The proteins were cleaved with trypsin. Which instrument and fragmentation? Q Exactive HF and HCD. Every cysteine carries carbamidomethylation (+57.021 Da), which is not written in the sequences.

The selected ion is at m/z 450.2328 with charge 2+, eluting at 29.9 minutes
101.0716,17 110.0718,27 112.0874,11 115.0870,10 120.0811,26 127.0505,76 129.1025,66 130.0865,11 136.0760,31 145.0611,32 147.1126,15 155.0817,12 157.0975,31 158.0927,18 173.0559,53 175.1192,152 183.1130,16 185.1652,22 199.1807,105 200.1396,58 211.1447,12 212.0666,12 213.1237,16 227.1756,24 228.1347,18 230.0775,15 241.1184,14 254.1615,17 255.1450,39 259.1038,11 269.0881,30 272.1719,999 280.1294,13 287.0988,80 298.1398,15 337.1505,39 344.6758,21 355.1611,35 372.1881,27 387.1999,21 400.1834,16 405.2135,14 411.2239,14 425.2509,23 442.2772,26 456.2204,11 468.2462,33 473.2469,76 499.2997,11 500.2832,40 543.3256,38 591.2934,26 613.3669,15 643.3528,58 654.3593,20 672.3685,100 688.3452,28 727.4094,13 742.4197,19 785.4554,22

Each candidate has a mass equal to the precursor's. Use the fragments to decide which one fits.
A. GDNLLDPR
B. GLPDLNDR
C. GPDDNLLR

Final answer: A, GDNLLDPR. b and y ions matched to peaks: 9 for A, 1 for B and 2 for C.

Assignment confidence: 99%
Identified fragments: 112.0874 (immonium R-NH3); 145.0611 (a(2)); 158.0927 (y(1)-NH3); 173.0559 (b(2)); 175.1192 (y(1)); 199.1807 (LL-CO internal); 200.1396 (NL-CO internal); 227.1756 (LL internal); 228.1347 (NL internal); 230.0775 (DN internal); 254.1615 (y(2)-H2O); 255.1450 (y(2)-NH3); 259.1038 (a(3)); 269.0881 (b(3)-H2O); 272.1719 (y(2)); 287.0988 (b(3)); 372.1881 (a(4)); 387.1999 (y(3)); 400.1834 (b(4)); 500.2832 (y(4)); 613.3669 (y(5)); 727.4094 (y(6))